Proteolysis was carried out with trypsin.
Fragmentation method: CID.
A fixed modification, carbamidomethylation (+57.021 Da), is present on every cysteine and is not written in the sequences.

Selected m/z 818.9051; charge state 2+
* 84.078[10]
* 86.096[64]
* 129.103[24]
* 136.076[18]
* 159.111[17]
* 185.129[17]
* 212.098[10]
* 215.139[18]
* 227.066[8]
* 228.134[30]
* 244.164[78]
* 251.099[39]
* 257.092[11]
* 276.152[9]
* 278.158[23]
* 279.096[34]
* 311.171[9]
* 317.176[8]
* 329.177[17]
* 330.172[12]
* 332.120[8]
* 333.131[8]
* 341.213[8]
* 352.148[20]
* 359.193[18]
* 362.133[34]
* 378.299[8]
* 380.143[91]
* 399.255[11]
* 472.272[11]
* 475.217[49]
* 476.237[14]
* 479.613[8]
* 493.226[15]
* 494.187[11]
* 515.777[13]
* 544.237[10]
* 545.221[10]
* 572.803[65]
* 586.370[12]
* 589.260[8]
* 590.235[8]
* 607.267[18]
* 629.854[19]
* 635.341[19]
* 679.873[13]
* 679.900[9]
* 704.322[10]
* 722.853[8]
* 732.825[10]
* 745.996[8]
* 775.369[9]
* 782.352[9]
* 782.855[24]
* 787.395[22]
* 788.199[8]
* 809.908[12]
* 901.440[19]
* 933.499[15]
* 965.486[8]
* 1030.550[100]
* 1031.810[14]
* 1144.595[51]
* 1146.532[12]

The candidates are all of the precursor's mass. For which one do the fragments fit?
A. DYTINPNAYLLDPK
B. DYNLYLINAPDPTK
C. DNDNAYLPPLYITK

Option: A; peptide: DYTINPNAYLLDPK. Matches among the b and y ions: 14 for A, 2 for B and 0 for C.

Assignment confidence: good, 90%
Fragment ions: 1030.550 -> y9; 380.143 -> b3; 244.164 -> y2; 572.803 -> y10++; 86.096 -> immonium L/I; 1144.595 -> y10; 475.217 -> b4-H2O; 251.099 -> a2; 362.133 -> b3-H2O; 279.096 -> b2; 228.134 -> int IN; 129.103 -> y1-H2O; 352.148 -> a3; 136.076 -> immonium Y; 607.267 -> b5; 359.193 -> y3; 215.139 -> int TI; 329.177 -> int TIN; 933.499 -> y8; 493.226 -> b4; 515.777 -> y9++; 679.873 -> y12++; 809.908 -> prec-H2O++; 472.272 -> y4; 704.322 -> b6; 311.171 -> int TIN-H2O; 589.260 -> b5-H2O; 590.235 -> b5-NH3